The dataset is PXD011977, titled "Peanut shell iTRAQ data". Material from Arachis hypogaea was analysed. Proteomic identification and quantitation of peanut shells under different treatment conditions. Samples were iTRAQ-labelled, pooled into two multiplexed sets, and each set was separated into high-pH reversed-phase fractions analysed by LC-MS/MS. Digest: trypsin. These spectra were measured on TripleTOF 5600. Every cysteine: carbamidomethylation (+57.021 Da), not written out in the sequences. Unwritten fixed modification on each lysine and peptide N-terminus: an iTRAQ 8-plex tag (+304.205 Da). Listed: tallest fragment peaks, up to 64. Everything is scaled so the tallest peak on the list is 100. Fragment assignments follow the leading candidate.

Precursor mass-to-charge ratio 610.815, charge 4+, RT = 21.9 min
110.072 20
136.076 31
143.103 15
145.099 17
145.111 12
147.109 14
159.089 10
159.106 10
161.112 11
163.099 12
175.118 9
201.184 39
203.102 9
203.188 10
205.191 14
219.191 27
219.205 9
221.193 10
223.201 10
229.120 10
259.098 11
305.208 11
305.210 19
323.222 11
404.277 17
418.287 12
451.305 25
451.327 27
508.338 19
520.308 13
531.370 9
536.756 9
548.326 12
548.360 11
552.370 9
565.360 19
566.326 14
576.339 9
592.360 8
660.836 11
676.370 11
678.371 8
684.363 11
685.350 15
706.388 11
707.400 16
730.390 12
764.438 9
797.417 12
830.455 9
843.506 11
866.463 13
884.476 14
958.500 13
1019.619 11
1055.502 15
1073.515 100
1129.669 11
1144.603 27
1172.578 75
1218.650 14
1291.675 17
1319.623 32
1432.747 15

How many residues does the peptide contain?
16 residues in total.

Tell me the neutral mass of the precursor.
The calculation (m/z − 1.00728) × 4 returns 2439.231 Da.

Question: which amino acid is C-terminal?
K (lysine).

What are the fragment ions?
1073.515 b7 | 1172.578 b8 | 1319.623 b9 | 451.327 y1 | 1144.603 a8 | 110.072 imm. H | 565.360 y2 | 305.210 tag ion | 1432.747 b10 | 1055.502 b7-H2O | 958.500 b6 | 548.326 y2-NH3 | 706.388 b4 | 676.370 y3-NH3 | 764.438 b11-H2O²⁺ | 592.360 b3

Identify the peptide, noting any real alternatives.
SSLNHDDVFILDSQNK
Match probability: 0.99

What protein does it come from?
HP domain-containing protein (Ahy_A03g015563, A0A445E0T2), residues 160 to 175 (not unique: other genes encoding it, 3).

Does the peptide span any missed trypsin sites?
Missed cleavages: none.